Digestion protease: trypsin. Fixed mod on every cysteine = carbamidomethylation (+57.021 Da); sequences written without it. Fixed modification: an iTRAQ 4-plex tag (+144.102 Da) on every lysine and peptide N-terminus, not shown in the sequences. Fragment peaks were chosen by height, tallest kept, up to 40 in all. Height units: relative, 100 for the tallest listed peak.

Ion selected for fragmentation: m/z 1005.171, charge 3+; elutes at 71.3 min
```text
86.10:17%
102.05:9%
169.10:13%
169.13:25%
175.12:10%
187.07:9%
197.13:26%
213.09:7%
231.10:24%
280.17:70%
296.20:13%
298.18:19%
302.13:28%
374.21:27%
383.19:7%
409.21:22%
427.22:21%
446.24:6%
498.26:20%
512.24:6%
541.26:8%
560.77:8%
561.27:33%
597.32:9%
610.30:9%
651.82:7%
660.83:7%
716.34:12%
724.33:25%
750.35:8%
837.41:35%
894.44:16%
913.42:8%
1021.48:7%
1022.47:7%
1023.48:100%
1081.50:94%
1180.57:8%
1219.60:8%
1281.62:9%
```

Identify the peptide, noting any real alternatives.
TAEDYLGEPVTEAVITVPAYFNDAQR [99%]

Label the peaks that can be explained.
ion	m/z
y1	175.12
y3	374.21
y6	750.35
y7	913.42
y9	1081.50
y9^2	541.26
y10	1180.57
y11	1281.62
b3	446.24
b4	561.27
b5	724.33
b6	837.41
b7	894.44
b8	1023.48
b10	1219.60
internal-PA	169.10
internal-PV-28	169.13
internal-GE	187.07
internal-PV	197.13
internal-TE-18	213.09
internal-TE	231.10
internal-PVT-18	280.17
internal-PVT	298.18
internal-TEA	302.13
internal-GEPV	383.19
internal-EPVT	427.22
internal-PVTEA	498.26
internal-PVTEAV	597.32
Imm-L/I	86.10
Imm-E	102.05